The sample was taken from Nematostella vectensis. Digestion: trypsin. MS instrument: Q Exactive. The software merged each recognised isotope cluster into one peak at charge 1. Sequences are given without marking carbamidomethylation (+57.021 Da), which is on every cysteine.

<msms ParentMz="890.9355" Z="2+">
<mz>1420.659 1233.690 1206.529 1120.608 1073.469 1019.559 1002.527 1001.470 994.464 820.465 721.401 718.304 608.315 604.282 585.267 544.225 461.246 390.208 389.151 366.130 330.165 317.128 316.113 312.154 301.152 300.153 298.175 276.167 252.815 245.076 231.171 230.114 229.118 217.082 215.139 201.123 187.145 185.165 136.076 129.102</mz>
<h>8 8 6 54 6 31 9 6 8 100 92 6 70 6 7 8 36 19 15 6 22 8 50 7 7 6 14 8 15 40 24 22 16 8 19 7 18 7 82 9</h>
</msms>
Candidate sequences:
- DEAIDLMNVALDSYVI: likely, 70%
- anything else: long shot, 30%
Observed mass: 1779.856 Da
Explained peaks: [(231.17, "y2"), (245.08, "b2"), (316.11, "b3"), (544.23, "b5"), (1001.47, "b9"), (217.08, "a2"), (300.15, "AID internal"), (366.13, "DSY internal"), (136.08, "immonium Y")]